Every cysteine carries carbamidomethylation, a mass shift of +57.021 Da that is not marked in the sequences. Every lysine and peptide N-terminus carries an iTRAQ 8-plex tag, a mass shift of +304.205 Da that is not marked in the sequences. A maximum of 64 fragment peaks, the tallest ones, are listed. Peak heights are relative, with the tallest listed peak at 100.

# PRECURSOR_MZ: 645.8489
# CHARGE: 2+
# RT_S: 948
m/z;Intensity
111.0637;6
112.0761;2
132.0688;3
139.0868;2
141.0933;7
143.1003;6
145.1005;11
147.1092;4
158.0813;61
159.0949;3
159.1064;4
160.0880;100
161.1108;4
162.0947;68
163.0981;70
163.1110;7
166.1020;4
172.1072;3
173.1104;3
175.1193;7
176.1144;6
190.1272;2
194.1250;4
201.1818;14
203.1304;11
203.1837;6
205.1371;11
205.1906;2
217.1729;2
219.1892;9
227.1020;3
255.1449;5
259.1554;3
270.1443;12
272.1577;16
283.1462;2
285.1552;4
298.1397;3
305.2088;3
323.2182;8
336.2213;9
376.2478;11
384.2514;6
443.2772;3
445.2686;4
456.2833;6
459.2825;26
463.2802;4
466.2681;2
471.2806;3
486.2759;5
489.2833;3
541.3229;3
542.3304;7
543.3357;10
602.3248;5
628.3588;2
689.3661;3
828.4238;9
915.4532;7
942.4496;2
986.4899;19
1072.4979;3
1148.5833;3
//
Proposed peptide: ASPEAASTPR
ID confidence: 90%
Next best: none in contention
Modified residues: only the fixed ones; Molecular formula: C47[13C]7H91N16[15N]O19; Explained intensity: 10%; From protein: Protein PML (PML, P29590); Residues: 402-411; Organism: Homo sapiens; Neutral mass: 1289.683 Da; Order not fixed by the main ion series: P3-E4, A5-P9
What each peak is:
| m/z | ion |
|---|---|
| 175.1193 | y1 |
| 255.1449 | y2-NH3 |
| 376.2478 | b1 |
| 445.2686 | b2-H2O |
| 463.2802 | b2 |
| 542.3304 | b3-H2O |
| 602.3248 | y6 |
| 689.3661 | b4 |
| 828.4238 | y8 |
| 915.4532 | y9 |

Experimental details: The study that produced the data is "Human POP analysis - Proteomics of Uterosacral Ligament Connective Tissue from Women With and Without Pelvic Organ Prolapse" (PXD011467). Sample source (organism): Homo sapiens. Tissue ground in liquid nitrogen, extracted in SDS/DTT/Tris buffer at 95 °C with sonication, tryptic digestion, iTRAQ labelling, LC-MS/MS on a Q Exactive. Sample conditions: material: uterosacral ligament connective tissue. Proteins were digested with trypsin. Acquired on Q Exactive.